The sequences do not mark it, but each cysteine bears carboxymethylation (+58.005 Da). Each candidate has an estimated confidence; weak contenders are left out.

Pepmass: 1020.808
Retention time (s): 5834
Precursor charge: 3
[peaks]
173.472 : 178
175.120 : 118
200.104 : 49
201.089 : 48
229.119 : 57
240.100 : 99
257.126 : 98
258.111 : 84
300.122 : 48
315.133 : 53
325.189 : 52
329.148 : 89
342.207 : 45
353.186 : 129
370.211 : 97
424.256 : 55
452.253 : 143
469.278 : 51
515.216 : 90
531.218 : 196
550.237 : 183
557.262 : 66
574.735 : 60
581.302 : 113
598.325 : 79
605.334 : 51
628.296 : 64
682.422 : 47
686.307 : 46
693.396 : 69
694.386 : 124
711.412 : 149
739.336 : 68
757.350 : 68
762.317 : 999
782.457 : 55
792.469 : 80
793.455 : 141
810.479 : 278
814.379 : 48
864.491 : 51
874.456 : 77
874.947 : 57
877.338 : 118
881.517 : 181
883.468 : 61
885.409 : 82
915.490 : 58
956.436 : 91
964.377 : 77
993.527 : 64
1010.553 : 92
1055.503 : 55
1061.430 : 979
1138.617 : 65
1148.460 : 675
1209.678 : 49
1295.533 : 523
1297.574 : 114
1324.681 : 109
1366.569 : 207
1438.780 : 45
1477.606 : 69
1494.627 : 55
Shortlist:
1) QQLVELVAEQADLEQAFSPSDPDCVDR - 99%
Modified residues: only the fixed ones
Formula: C129H202N34O50S
Theoretical neutral mass: 3059.4030 Da
Bond coverage: 20 of 26
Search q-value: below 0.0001
Source protein: Apoptosis inhibitor 5 (Api5, O35841)
Precursor neutral mass: 3059.402 Da
Residues the ladder does not order: A11-D12, L13-E14, P22-D23, C24-D26
Explained peaks:
y1 175.120
internal-QA 200.104
internal-AE 201.089
internal-VE 229.119
b2-NH3 240.100
b2 257.126
internal-EQ 258.111
internal-PSD 300.122
internal-QAD 315.133
internal-AEQ 329.148
internal-LVE 342.207
b3-NH3 353.186
b3 370.211
b4-NH3 452.253
b4 469.278
y9 2+ 531.218
y4 550.237
y10 2+ 574.735
b5-NH3 581.302
b5 598.325
b6-H2O 693.396
b6-NH3 694.386
b6 711.412
y6 762.317
b7-H2O 792.469
b7-NH3 793.455
b7 810.479
b8-NH3 864.491
y7 877.338
b8 881.517
y8 964.377
b9-NH3 993.527
b9 1010.553
y9 1061.430
b10 1138.617
y10 1148.460
y11 1295.533
b12 1324.681
y12 1366.569
y13-NH3 1477.606
y13 1494.627

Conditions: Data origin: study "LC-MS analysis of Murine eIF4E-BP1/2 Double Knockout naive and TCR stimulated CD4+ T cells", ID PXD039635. The origin of the sample is Mus musculus. Sorted naive CD4+ T cells lysed in RIPA, run into a stacking gel band, reduced, alkylated, trypsin digested; nanoLC (C18, 3 h gradient) on Orbitrap Fusion, HCD. Recorded for this sample: material: CD4+ T cells. The proteins had been digested by trypsin. Run on Orbitrap Fusion.